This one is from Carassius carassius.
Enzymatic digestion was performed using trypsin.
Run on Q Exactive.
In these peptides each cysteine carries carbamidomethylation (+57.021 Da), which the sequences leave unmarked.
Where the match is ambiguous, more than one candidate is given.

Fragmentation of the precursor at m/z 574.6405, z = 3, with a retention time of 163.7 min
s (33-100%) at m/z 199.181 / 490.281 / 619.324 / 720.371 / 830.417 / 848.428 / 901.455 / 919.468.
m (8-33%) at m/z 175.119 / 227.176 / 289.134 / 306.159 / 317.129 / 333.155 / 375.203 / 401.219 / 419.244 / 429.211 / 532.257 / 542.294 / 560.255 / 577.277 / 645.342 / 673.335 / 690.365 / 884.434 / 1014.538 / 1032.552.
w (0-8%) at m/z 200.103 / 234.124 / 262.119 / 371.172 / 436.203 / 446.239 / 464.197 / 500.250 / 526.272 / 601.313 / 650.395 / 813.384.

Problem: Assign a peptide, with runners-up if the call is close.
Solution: ILMANFLAQTEALMR
Confidence: very high, 99%
Runners-up: none

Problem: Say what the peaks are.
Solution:
- y6, 720.371
- y8, 919.468
- y4, 490.281
- y5, 619.324
- y8-H2O, 901.455
- y7, 848.428
- y7-H2O, 830.417
- a2, 199.181
- b6, 690.365
- b2, 227.176
- b6-NH3, 673.335
- y9-H2O, 1014.538
- y9, 1032.552
- y3, 419.244
- y1, 175.119
- MAN internal, 317.129
- ANF internal, 333.155
- y2, 306.159
- NFL internal, 375.203
- y2-NH3, 289.134
- MANF internal, 464.197
- NF internal, 262.119
- ANFL internal, 446.239
- b5-NH3, 526.272
- y5-H2O, 601.313
- AQ internal, 200.103
- NF-CO internal, 234.124

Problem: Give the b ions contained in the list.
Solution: b2 and b6.

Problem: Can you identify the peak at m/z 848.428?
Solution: Ion y7 is the peak at m/z 848.428: the last 7 residues (QTEALMR), charge 1+.